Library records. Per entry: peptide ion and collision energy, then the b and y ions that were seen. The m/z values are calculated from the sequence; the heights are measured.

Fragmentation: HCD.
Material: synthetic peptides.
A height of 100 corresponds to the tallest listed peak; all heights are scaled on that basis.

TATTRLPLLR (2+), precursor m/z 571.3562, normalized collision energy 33
1. 173.0921 = 31 [b2]
2. 175.1190 = 100 [y1]
3. 266.1479 = 2 [b5^2]
4. 274.1397 = 5 [b3]
5. 288.2030 = 5 [y2]
6. 322.6899 = 3 [b6^2]
7. 371.2163 = 6 [b7^2]
8. 384.2661 = 7 [y6^2]
9. 401.2871 = 2 [y3]
10. 427.7584 = 2 [b8^2]
11. 434.7900 = 7 [y7^2]
12. 485.3138 = 6 [y8^2]
13. 498.3398 = 39 [y4]
14. 520.8324 = 6 [y9^2]
15. 531.2885 = 16 [b5]
16. 611.4239 = 28 [y5]
17. 644.3726 = 11 [b6]
18. 767.5250 = 2 [y6]
19. 854.5094 = 28 [b8]
20. 967.5935 = 48 [b9]
21. 969.6204 = 2 [y8]

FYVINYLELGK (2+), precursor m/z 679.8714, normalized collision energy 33
1. 147.1128 = 3 [y1]
2. 204.1343 = 13 [y2]
3. 311.1390 = 100 [b2]
4. 317.2183 = 21 [y3]
5. 410.2074 = 20 [b3]
6. 418.7292 = 1 [y7^2]
7. 446.2609 = 17 [y4]
8. 475.2713 = 1 [y8^2]
9. 523.2915 = 1 [b4]
10. 559.3450 = 12 [y5]
11. 606.3372 = 1 [y10^2]
12. 637.3344 = 1 [b5]
13. 722.4083 = 11 [y6]
14. 800.3978 = 1 [b6]
15. 836.4512 = 30 [y7]
16. 913.4818 = 1 [b7]
17. 949.5353 = 34 [y8]
18. 1042.5244 = 1 [b8]
19. 1048.6038 = 30 [y9]
20. 1211.6670 = 4 [y10]

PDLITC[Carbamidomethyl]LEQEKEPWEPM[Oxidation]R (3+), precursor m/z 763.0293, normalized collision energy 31
1. 175.1190 = 88 [y1]
2. 213.0870 = 94 [b2]
3. 326.1711 = 100 [b3]
4. 416.1945 = 10 [y6^2]
5. 419.2071 = 29 [y3]
6. 439.2551 = 12 [b4]
7. 540.3028 = 7 [b5]
8. 548.2497 = 11 [y4]
9. 728.8530 = 9 [b12^2]
10. 734.3290 = 13 [y5]
11. 794.3772 = 8 [y12^2]
12. 831.3818 = 57 [y6]
13. 874.3925 = 17 [y13^2]
14. 924.9164 = 62 [y14^2]
15. 960.4244 = 18 [y7]
16. 981.4584 = 27 [y15^2]
17. 1038.0005 = 19 [y16^2]
18. 1088.5193 = 12 [y8]
19. 1095.5139 = 22 [y17^2]
20. 1199.5613 = 6 [b10]
21. 1456.6989 = 7 [b12]
22. 1474.6631 = 5 [y11]

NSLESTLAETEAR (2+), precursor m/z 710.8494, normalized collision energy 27
1. 175.1190 = 4 [y1]
2. 202.0822 = 34 [b2]
3. 246.1561 = 9 [y2]
4. 315.1663 = 51 [b3]
5. 375.1987 = 7 [y3]
6. 444.2089 = 27 [b4]
7. 476.2463 = 20 [y4]
8. 531.2409 = 5 [b5]
9. 553.7698 = 1 [y10^2]
10. 605.2889 = 34 [y5]
11. 610.3119 = 4 [y11^2]
12. 632.2886 = 4 [b6]
13. 653.8279 = 1 [y12^2]
14. 676.3260 = 82 [y6]
15. 745.3727 = 3 [b7]
16. 789.4101 = 46 [y7]
17. 816.4098 = 2 [b8]
18. 890.4578 = 37 [y8]
19. 945.4524 = 1 [b9]
20. 977.4898 = 100 [y9]
21. 1106.5323 = 84 [y10]
22. 1219.6165 = 22 [y11]
23. 1306.6486 = 1 [y12]

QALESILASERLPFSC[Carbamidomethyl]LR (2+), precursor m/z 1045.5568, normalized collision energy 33
1. 175.1190 = 86 [y1]
2. 200.1030 = 37 [b2]
3. 288.2030 = 16 [y2]
4. 313.1870 = 39 [b3]
5. 442.2296 = 24 [b4]
6. 529.2617 = 21 [b5]
7. 535.2657 = 8 [y4]
8. 632.8270 = 7 [y10^2]
9. 642.3457 = 10 [b6]
10. 668.3455 = 7 [y11^2]
11. 755.4298 = 8 [b7]
12. 779.3868 = 79 [y6]
13. 781.4296 = 9 [y13^2]
14. 824.9456 = 100 [y14^2]
15. 892.4709 = 52 [y7]
16. 946.0089 = 9 [y16^2]
17. 981.5275 = 8 [y17^2]
18. 1048.5720 = 28 [y8]
19. 1198.6426 = 19 [b11]
20. 1264.6467 = 7 [y10]
21. 1311.7267 = 17 [b12]